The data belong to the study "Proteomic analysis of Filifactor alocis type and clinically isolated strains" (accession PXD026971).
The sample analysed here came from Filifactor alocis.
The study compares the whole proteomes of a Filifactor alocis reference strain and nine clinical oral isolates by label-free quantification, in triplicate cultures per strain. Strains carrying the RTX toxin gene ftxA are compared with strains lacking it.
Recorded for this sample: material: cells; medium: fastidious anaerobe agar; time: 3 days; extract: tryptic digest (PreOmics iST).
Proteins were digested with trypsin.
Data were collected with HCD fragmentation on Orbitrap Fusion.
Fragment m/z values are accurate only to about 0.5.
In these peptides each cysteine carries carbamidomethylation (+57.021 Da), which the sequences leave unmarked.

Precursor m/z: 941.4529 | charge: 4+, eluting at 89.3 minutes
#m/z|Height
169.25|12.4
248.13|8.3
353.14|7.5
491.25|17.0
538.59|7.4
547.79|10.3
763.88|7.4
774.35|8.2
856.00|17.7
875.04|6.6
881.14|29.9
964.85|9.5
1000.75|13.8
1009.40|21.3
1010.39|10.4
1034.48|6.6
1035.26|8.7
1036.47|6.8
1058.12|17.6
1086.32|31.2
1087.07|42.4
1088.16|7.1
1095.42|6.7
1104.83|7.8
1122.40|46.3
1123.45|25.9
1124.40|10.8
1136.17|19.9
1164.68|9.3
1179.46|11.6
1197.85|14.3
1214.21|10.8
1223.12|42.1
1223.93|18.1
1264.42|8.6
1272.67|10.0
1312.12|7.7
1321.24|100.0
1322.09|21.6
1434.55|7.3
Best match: ATVTADRM(+15.99)FIPVSSVGDAFGLTRDYDYTYSQATK
Conf.: 90%
Modified residues: oxidation on M8; Elemental formula: C166H252N42O56S; Monoisotopic mass: 3761.7883 Da; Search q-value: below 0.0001; Taxon: Filifactor alocis
Fragment ions:
* 1321.24 = y24++
* 1122.40 = b10
* 1223.12 = y22++
* 1086.32 = y19++
* 881.14 = y24+++
* 1123.45 = b10 isotope
* 1009.40 = b9
* 1136.17 = y20++
* 1058.12 = y18++
* 1197.85 = y32+++
* 1000.75 = y17++
* 1179.46 = y21++
* 1214.21 = y22-H2O++
* 1010.39 = b9 isotope
* 1272.67 = y23++
* 964.85 = y16++
* 1164.68 = y31+++
* 248.13 = y2
* 1312.12 = y24-H2O++
* 538.59 = y9++